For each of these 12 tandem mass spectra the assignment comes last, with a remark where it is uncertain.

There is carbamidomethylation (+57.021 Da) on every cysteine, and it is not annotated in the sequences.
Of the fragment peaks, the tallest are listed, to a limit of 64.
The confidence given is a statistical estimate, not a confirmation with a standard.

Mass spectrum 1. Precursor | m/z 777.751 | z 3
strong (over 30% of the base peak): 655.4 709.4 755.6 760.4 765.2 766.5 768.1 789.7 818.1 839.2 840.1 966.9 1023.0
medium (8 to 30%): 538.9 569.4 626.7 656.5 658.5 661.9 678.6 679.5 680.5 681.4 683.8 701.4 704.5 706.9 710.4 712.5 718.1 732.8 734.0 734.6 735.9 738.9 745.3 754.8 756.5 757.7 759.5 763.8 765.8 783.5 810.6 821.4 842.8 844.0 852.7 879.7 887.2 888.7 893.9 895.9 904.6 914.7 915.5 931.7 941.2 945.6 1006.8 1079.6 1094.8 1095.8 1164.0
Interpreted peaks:
839.2  y15²⁺
709.4  y12²⁺
655.4  b8
966.9  y18²⁺ or y8
818.1  b18-H2O²⁺
679.5  y5
810.6  y14²⁺
895.9  y16²⁺
914.7  b11
1094.8  y9
683.8  b15²⁺
879.7  y7
712.5  b9
656.5  b8 M+1
783.5  b10
Possible identities:
#1 GGVDAAALGAMPLLQSTVYEVLR (prob. 0.90)
Share of listed intensity explained: 29% | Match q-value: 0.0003 | Order not fixed by the main ion series: G1-A7, P12-L14, T17-V18, Y19-R23

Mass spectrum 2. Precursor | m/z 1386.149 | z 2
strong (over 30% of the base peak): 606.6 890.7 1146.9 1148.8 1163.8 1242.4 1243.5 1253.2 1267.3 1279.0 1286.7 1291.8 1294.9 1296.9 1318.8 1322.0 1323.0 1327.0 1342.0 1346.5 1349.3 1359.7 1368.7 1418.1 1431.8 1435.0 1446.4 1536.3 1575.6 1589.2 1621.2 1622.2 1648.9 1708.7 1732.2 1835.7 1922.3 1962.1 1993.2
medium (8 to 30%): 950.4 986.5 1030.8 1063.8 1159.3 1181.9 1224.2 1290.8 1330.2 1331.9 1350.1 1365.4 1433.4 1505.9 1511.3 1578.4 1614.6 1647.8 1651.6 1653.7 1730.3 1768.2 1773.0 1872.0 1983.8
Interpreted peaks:
1922.3  y17
1993.2  y18
1621.2  y14
890.7  y8
1163.8  y10
1279.0  y23²⁺ or y11
1622.2  y14 M+1
606.6  y5
1505.9  y13
Possible identities:
#1 NTDGEYVASTLDLNDCIGNINGFLR (prob. 0.90)
Share of listed intensity explained: 15% | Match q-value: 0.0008 | Order not fixed by the main ion series: N1-V7, S9-L11, L13-D15, C16-I17, G18-I20, N21-R25

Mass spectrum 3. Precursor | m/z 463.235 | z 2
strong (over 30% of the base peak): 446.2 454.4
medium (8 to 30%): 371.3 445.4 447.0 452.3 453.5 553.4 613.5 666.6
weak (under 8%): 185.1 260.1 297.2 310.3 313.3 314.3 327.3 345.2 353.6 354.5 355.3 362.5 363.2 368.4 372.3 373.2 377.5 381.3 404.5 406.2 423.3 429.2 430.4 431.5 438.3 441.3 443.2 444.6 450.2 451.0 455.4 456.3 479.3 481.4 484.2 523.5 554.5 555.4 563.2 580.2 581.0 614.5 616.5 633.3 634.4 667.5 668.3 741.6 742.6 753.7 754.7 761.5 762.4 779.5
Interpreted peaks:
454.4  p-H2O²⁺
446.2  y4
447.0  y4 M+1
666.6  y6
452.3  a5
260.1  b3
667.5  y6 M+1
761.5  b8-H2O
779.5  b8
762.4  b8-H2O M+1
Possible identities:
#1 DGSGYLSVK (prob. 0.80)

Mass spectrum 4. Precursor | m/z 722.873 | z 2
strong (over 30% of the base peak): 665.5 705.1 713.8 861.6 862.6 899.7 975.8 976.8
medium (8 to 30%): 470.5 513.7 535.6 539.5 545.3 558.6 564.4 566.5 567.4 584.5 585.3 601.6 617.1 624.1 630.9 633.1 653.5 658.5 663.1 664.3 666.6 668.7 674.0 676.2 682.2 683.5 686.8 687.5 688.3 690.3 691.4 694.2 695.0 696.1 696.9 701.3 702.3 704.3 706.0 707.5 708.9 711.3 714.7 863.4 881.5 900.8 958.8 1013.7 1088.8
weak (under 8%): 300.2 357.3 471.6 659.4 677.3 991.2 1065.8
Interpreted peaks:
975.8  y9
861.6  y8
713.8  p-H2O²⁺
862.6  y8 M+1
665.5  y6
976.8  y9 M+1
584.5  b6
567.4  b6-NH3
470.5  b5
1088.8  y10
564.4  y5
666.6  y6 M+1
566.5  b6-H2O
585.3  b6 M+1
1065.8  b11-NH3
357.3  b4
300.2  b3
Possible identities:
#1 IADGINPVTSNSTR (prob. 0.99)
Share of listed intensity explained: 41% | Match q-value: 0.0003 | Order not fixed by the main ion series: I1-D3, P7-V8, S10-R14

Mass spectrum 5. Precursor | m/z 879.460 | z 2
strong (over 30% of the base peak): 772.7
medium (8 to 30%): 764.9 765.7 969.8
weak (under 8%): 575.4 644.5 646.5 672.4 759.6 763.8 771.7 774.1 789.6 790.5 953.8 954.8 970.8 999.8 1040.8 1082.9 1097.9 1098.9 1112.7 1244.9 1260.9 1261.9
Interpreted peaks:
772.7  y15²⁺
969.8  y9
1097.9  y11
1260.9  y12
789.6  b8
970.8  y9 M+1
646.5  y6
1261.9  y12 M+1
1112.7  b11
1098.9  y11 M+1
759.6  y7
790.5  b8 M+1
Possible identities:
#1 DVPGEYGAPILGSVLDR (prob. 0.90)
Share of listed intensity explained: 72% | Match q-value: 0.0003 | Order not fixed by the main ion series: D1-V2, P3-E5, G7-A8, P9-I10, G12-R17

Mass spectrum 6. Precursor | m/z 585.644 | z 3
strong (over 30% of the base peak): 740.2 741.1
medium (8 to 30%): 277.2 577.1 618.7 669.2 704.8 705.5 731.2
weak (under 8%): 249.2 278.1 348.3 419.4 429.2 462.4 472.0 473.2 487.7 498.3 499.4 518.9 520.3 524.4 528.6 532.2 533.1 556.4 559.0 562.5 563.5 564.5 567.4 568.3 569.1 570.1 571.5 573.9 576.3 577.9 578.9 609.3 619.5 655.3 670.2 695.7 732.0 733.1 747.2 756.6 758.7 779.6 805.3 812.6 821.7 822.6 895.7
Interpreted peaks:
740.2  y14²⁺
704.8  y13²⁺
669.2  y12²⁺
731.2  y14-H2O²⁺
618.7  y11²⁺
277.2  b2
821.7  y15²⁺
249.2  a2
569.1  y10²⁺
573.9  b11²⁺
348.3  b3
812.6  y15-H2O²⁺
Possible identities:
#1 LYAATVNKGEVM(+15.99)AFPK (prob. 0.99)
Share of listed intensity explained: 57% | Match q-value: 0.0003 | Order not fixed by the main ion series: N7-V11, M12-K16

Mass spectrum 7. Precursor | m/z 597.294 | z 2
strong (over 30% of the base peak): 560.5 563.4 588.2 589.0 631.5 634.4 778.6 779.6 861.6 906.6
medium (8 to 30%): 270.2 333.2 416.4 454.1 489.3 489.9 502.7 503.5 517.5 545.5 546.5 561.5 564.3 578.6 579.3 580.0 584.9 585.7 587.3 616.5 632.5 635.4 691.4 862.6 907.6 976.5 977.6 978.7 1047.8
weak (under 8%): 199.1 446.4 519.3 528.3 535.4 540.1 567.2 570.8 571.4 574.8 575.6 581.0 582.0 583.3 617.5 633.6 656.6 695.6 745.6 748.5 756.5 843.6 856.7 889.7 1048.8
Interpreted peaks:
778.6  y8
631.5  y7
560.5  y6
588.2  p-H2O²⁺
563.4  b5
634.4  b6
779.6  y8 M+1
906.6  y9
861.6  b9
632.5  y7 M+1
977.6  y10
907.6  y9 M+1
503.5  y5
561.5  y6 M+1
635.4  b6 M+1
416.4  b4
333.2  y3
976.5  b10
564.3  b5 M+1
978.7  y10 M+1
454.1  y9²⁺
616.5  b6-H2O
545.5  b5-H2O
270.2  b3-H2O
691.4  b7
862.6  b9 M+1
199.1  b2-H2O
889.7  y9-NH3
540.1  y11²⁺
843.6  b9-H2O
748.5  b8
446.4  y4
535.4  a5
Possible identities:
#1 DTAQFAGGLDAK (prob. 0.99)
Share of listed intensity explained: 73% | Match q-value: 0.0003 | Order not fixed by the main ion series: A11-K12

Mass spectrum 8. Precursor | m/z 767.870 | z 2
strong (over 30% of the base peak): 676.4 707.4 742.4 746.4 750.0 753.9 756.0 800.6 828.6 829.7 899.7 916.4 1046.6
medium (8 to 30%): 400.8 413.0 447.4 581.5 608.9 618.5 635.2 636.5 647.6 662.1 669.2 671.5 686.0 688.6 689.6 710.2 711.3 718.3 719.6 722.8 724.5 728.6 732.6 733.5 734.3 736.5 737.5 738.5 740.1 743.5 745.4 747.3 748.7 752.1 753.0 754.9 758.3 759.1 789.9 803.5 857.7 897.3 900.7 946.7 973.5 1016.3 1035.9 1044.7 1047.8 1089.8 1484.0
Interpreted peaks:
828.6  y8
899.7  y9
746.4  b7-H2O
707.4  b6
1046.6  y10
829.7  y8 M+1
759.1  p-H2O²⁺
900.7  y9 M+1
747.3  b7-H2O M+1
618.5  b5-H2O
447.4  y4
636.5  b5
Possible identities:
#1 EVEMFAGPNINSAR (prob. 0.90)
Share of listed intensity explained: 31% | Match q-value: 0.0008 | Order not fixed by the main ion series: E1-M4, G7-I10, N11-R14

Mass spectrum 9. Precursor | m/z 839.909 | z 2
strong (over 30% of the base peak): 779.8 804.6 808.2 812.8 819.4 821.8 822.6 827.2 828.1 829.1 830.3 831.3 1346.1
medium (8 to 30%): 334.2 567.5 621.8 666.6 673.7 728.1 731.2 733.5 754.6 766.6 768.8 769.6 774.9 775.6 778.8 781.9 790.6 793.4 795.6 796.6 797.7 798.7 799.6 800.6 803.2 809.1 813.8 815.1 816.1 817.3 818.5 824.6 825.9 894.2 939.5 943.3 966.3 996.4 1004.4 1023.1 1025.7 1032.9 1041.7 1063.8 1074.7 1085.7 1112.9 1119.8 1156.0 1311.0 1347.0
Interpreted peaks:
1346.1  y12
779.8  y6
1063.8  y9
673.7  b7 or y12²⁺
1347.0  y12 M+1
769.6  b8-H2O
666.6  y5
1112.9  b11
567.5  y4
731.2  y13²⁺
Possible identities:
#1 M(+15.99)ADPNAGNIIVEYQK (prob. 0.99)
Share of listed intensity explained: 17% | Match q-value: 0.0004 | Order not fixed by the main ion series: M1-A2, P4-A6, G7-I9, E12-K15

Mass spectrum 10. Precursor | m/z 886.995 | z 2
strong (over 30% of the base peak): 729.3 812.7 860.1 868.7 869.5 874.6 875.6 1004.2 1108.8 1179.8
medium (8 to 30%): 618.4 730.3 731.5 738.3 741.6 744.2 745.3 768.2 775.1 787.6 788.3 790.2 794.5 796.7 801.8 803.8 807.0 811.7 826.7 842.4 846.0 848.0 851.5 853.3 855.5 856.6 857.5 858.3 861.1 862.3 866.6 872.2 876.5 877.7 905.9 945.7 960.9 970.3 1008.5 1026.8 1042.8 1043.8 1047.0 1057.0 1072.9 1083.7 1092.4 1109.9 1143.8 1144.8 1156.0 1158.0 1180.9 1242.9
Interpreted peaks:
1179.8  y11
1108.8  y10
618.4  y6
1180.9  y11 M+1
945.7  y9
1109.9  y10 M+1
1042.8  b10
1242.9  b12
1043.8  b10 M+1
Possible identities:
#1 LGPVQVAYTLLSPASEK (prob. 0.90)
Share of listed intensity explained: 15% | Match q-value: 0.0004 | Order not fixed by the main ion series: L1-V6, T9-L10, P13-K17

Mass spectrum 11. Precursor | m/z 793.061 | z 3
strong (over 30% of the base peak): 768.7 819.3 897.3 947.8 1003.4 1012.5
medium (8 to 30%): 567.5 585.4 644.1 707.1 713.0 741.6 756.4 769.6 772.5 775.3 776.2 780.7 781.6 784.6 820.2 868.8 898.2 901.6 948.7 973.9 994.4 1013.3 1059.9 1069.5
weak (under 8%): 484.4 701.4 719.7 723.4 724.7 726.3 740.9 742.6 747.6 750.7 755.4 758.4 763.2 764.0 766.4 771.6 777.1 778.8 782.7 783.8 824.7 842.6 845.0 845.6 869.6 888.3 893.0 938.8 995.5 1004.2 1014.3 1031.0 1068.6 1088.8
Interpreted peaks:
947.8  y18²⁺
897.3  y17²⁺
819.3  y15²⁺
768.7  y14²⁺
868.8  y16²⁺
713.0  y20³⁺
1068.6  y20²⁺
484.4  b5
723.4  b8-H2O
701.4  y6-NH3
842.6  b9
Possible identities:
#1 AGLLETGVTPDNGATFDHIYGTK (prob. 0.90)
Share of listed intensity explained: 38% | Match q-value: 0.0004 | Order not fixed by the main ion series: A1-L3, L4-E5, P10-K23

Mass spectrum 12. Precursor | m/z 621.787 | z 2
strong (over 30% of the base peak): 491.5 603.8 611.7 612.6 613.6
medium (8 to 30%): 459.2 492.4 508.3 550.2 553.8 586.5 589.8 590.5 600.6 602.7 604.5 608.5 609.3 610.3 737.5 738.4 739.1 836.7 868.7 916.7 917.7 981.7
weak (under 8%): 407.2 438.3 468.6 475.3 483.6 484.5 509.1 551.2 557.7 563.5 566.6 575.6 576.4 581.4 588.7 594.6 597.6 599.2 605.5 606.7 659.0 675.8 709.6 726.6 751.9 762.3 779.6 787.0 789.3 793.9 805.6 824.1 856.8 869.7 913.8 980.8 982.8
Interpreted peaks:
612.6  p-H2O²⁺
737.5  y7
608.5  y6
836.7  y8
805.6  b8
438.3  y4
407.2  b4
Possible identities:
#1 M(+15.99)DGSVEAVFSGK (prob. 0.90)
Share of listed intensity explained: 19% | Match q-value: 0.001 | Order not fixed by the main ion series: M1-S4, A7-V8, F9-K12

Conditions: Sample from Selaginella moellendorffii. Peptides were produced with trypsin as the protease. The mass spectrometer was Orbitrap Fusion Lumos. Fragment masses are of low resolution, good to about 0.5 m/z.